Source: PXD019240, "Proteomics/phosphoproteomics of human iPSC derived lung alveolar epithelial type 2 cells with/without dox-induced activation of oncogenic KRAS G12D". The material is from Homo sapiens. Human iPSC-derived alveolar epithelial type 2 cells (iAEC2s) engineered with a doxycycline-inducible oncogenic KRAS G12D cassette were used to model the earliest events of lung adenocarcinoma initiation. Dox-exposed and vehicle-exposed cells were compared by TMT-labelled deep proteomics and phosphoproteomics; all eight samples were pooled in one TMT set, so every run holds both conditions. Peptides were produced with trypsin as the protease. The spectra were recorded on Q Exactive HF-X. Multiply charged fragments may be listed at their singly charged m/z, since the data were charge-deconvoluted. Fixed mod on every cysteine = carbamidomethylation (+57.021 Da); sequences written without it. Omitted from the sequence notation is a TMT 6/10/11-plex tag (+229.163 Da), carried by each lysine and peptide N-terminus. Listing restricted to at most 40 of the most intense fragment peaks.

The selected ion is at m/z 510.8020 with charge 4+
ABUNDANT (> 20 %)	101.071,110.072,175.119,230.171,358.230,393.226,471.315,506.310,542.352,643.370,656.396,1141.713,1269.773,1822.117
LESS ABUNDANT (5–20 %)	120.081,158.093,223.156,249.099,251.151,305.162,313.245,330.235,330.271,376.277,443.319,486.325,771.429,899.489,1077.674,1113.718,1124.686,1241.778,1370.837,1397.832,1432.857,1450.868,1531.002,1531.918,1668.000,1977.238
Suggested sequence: QLANQKQQHLAFR
Reliability: almost certain, 99%
Mods: only the fixed ones; Elemental formula: C85[13C]8H152N26[15N]2O23; Monoisotopic mass: 2039.1794 Da; Mass error: -0.3 ppm; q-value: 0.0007; Protein: Pre-rRNA-processing protein TSR1 homolog (TSR1, Q2NL82); Residues: 235-247
Peak labels: imm(Q) = 101.071, imm(H) = 110.072, imm(F) = 120.081, y1-NH3 = 158.093, y1 = 175.119, internal HL-CO = 223.156, tag ion = 230.171, internal HL = 251.151, y2-NH3 = 305.162, a1 = 330.235, b1 = 358.230, y3 = 393.226, a2 = 443.319, b2 = 471.315, internal QK = 486.325, y4 = 506.310, b3 = 542.352, y5 = 643.370, b4 = 656.396, y6 = 771.429, y7 = 899.489, a6 = 1113.718, b6-NH3 = 1124.686, b6 = 1141.713, a7 = 1241.778, b7 = 1269.773, b8 = 1397.832